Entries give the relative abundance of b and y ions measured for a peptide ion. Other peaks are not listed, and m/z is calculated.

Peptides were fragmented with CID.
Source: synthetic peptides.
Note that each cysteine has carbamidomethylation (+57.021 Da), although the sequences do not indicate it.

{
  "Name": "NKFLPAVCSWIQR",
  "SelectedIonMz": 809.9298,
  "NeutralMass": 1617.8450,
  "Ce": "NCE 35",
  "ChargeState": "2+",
  "mz": [243.145, 303.178, 336.197, 390.214, 416.262, 425.205, 503.298, 509.263, 510.258, 558.785, 600.350, 602.303, 602.341, 615.327, 658.845, 671.388, 688.861, 689.373, 752.908, 770.456, 849.404, 930.487, 948.472, 1017.519, 1019.509, 1116.562, 1203.598, 1229.646, 1316.682, 1376.714, 1444.741, 1504.809],
  "y": [2, 1, 1, 7, 1, 1, 28, 1, 1, 2, 1, 1, 1, 2, 1, 2, 1, 3, 4, 6, 9, 2, 3, 1, 3, 100, 1, 20, 1, 14, 1, 1],
  "ion": ["b2", "y2", "b6++", "b3", "y3", "y6++", "b4", "b9++", "y8++", "y9++", "b5", "b10++", "y4", "y10++", "b11++", "b6", "y11++", "y5", "y12++", "b7", "y6", "b8", "y7", "b9", "y8", "y9", "b10", "y10", "b11", "y11", "b12", "y12"]
}

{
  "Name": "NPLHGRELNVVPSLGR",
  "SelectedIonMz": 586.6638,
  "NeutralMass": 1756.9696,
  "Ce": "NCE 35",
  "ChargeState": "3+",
  "mz": [173.116, 175.119, 212.103, 216.632, 232.140, 260.137, 265.158, 314.692, 325.187, 338.188, 345.224, 402.709, 421.248, 432.257, 459.251, 462.246, 516.273, 519.267, 529.309, 542.311, 565.807, 615.341, 620.362, 628.378, 648.873, 663.867, 675.369, 707.383, 717.402, 727.446, 773.944, 792.436, 804.411, 822.471, 841.489, 917.495, 954.573, 1031.538, 1083.616, 1130.607, 1229.675, 1239.717],
  "y": [1, 4, 3, 1, 1, 1, 6, 1, 6, 1, 3, 4, 1, 3, 6, 5, 44, 1, 85, 4, 64, 58, 2, 15, 35, 1, 1, 1, 100, 5, 13, 1, 1, 1, 5, 2, 1, 1, 1, 1, 2, 1],
  "ion": ["y3++", "y1", "b2", "y4++", "y2", "b5++", "y5++", "y6++", "b3", "b6++", "y3", "b7++", "y8++", "y4", "b8++", "b4", "b9++", "b5", "y5", "y10++", "b10++", "b11++", "y11++", "y6", "y12++", "b12++", "b6", "b13++", "y13++", "y7", "y14++", "b15++", "b7", "y15++", "y8", "b8", "y9", "b9", "y10", "b10", "b11", "y11"]
}

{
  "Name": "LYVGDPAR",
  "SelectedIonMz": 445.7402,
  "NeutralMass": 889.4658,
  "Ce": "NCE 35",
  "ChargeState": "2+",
  "mz": [175.119, 229.622, 246.156, 258.132, 277.155, 307.666, 343.209, 376.223, 389.198, 433.245, 458.236, 515.257, 548.271, 614.326, 645.324, 716.361, 777.389],
  "y": [1, 1, 1, 1, 51, 3, 9, 16, 2, 2, 4, 40, 5, 100, 1, 1, 3],
  "ion": ["y1", "y4++", "y2", "y5++", "b2", "y6++", "y3", "b3", "y7++", "b4", "y4", "y5", "b5", "y6", "b6", "b7", "y7"]
}

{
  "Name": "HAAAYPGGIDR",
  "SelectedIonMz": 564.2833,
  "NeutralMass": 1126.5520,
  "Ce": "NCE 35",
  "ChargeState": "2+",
  "mz": [175.119, 209.103, 259.140, 280.140, 290.146, 306.150, 334.661, 351.178, 363.172, 389.198, 419.714, 460.235, 460.251, 477.227, 514.241, 517.273, 611.294, 614.326, 668.315, 725.337, 777.389, 838.421, 848.426, 919.463, 953.448, 990.500],
  "y": [4, 39, 1, 1, 1, 1, 1, 1, 1, 1, 1, 1, 1, 1, 5, 1, 1, 5, 1, 2, 2, 1, 3, 100, 4, 2],
  "ion": ["y1", "b2", "y5++", "b3", "y2", "b6++", "b7++", "b4", "b8++", "y7++", "b9++", "y9++", "y4", "b10++", "b5", "y5", "b6", "y6", "b7", "b8", "y7", "b9", "y8", "y9", "b10", "y10"]
}

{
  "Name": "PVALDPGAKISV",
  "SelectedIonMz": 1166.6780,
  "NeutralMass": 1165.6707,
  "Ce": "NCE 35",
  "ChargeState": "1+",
  "mz": [381.250, 446.297, 496.277, 517.334, 574.356, 593.329, 650.351, 671.409, 721.388, 786.436, 849.483, 899.520, 962.567, 970.557, 1049.599, 1069.625],
  "y": [1, 1, 5, 1, 1, 1, 1, 100, 14, 4, 15, 3, 36, 6, 16, 1],
  "ion": ["b4", "y4", "b5", "y5", "y6", "b6", "b7", "y7", "b8", "y8", "b9", "y9", "b10", "y10", "b11", "y11"]
}

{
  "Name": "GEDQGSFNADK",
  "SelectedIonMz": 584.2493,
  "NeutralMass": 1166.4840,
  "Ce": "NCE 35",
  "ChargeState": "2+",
  "mz": [187.071, 262.140, 302.098, 333.177, 341.164, 430.157, 433.704, 447.220, 487.178, 491.217, 574.210, 594.288, 681.320, 721.279, 738.342, 835.322, 866.400, 906.359, 981.427, 1021.386],
  "y": [13, 16, 18, 15, 1, 21, 10, 25, 8, 59, 12, 24, 26, 12, 100, 8, 22, 8, 37, 14],
  "ion": ["b2", "y2", "b3", "y3", "y6++", "b4", "y8++", "y4", "b5", "y9++", "b6", "y5", "y6", "b7", "y7", "b8", "y8", "b9", "y9", "b10"]
}

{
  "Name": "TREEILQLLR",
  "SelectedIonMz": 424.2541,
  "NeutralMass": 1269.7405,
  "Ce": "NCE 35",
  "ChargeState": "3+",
  "mz": [175.119, 194.103, 201.147, 258.156, 265.176, 288.203, 315.166, 321.719, 371.708, 378.261, 387.199, 401.287, 435.738, 442.782, 492.280, 507.303, 516.241, 529.346, 548.822, 585.354, 629.325, 642.430, 742.409, 755.514, 870.468, 983.552],
  "y": [18, 1, 4, 3, 16, 24, 11, 40, 94, 7, 4, 71, 45, 1, 34, 3, 13, 100, 15, 1, 60, 11, 14, 1, 3, 1],
  "ion": ["y1", "b3++", "y3++", "b2", "y4++", "y2", "b5++", "y5++", "b6++", "y6++", "b3", "y3", "b7++", "y7++", "b8++", "y8++", "b4", "y4", "b9++", "y9++", "b5", "y5", "b6", "y6", "b7", "b8"]
}

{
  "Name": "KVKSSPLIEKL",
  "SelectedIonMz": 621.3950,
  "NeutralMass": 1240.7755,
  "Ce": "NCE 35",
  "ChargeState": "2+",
  "mz": [228.171, 260.197, 356.266, 370.737, 389.239, 400.250, 427.279, 443.298, 491.800, 502.324, 507.813, 530.330, 555.848, 557.348, 615.408, 627.382, 712.460, 740.466, 799.492, 853.551, 886.524, 982.593, 1014.619, 1110.688, 1113.688],
  "y": [8, 17, 9, 1, 17, 2, 3, 2, 19, 8, 41, 12, 100, 27, 1, 1, 17, 12, 10, 58, 30, 79, 43, 1, 16],
  "ion": ["b2", "y2", "b3", "b7++", "y3", "y7++", "b8++", "b4", "b9++", "y4", "y9++", "b5", "b10++", "y10++", "y5", "b6", "y6", "b7", "y7", "b8", "y8", "b9", "y9", "b10", "y10"]
}

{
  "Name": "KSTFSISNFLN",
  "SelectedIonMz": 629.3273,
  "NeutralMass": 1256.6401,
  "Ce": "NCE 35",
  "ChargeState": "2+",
  "mz": [216.134, 246.145, 276.145, 317.182, 376.203, 393.213, 433.224, 464.250, 506.759, 507.256, 551.282, 563.301, 594.288, 664.366, 707.372, 751.398, 794.404, 865.441, 941.473, 1012.510, 1042.520, 1125.594, 1129.552],
  "y": [2, 7, 1, 3, 11, 5, 1, 22, 70, 70, 14, 83, 34, 100, 5, 20, 10, 26, 3, 71, 2, 35, 1],
  "ion": ["b2", "y2", "b5++", "b3", "b7++", "y3", "b8++", "b4", "b9++", "y4", "b5", "b10++", "y5", "b6", "y6", "b7", "y7", "b8", "y8", "b9", "y9", "b10", "y10"]
}